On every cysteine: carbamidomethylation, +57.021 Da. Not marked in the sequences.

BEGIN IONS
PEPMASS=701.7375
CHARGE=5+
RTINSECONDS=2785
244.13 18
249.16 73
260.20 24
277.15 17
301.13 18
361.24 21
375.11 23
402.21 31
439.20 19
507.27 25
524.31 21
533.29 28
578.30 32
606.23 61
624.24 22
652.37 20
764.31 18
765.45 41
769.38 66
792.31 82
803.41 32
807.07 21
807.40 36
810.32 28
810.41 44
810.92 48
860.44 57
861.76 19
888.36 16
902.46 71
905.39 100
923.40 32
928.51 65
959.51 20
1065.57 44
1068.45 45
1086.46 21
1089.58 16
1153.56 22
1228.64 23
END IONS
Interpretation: ENNEHWIYIGSDDKPSPFFYHYIQYTLK
Confidence: very high, 99%
Formula: C166H226N38O47 | Calculated monoisotopic mass: 3503.6463 Da | Matched intensity: 80% | Bonds covered: 15 of 27 | Species: Aliivibrio salmonicida | Neutral mass: 3503.651 Da
Annotated peaks:
b7-H2O 905.39
b6-H2O 792.31
int IY-CO 249.16
y14 2+ 902.46
y19 3+ 769.38
y7 928.51
b5-H2O 606.23
y12 2+ isotope 810.92
b8-H2O 1068.45
y12 2+ 810.41
y8 1065.57
y6 765.45
y20 3+ isotope 807.40
b7 923.40
b6 810.32
y8 2+ 533.29
y2 260.20
y9 1228.64
int GSDD 375.11
b5 624.24
y19 2+ 1153.56
y3 361.24
y20 3+ 807.07
y4 524.31
b8 1086.46
y5 652.37
int YH 301.13
int DK 244.13
int IY 277.15

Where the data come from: In terms of species, the sample is from Aliivibrio salmonicida LFI1238. Recorded for this sample: strain: LFI1238; medium: minimal medium with 1% beta-chitin as sole carbon source; time: mid-exponential phase. Peptides were produced with trypsin as the protease. Spectra from Q Exactive, fragmentation method HCD.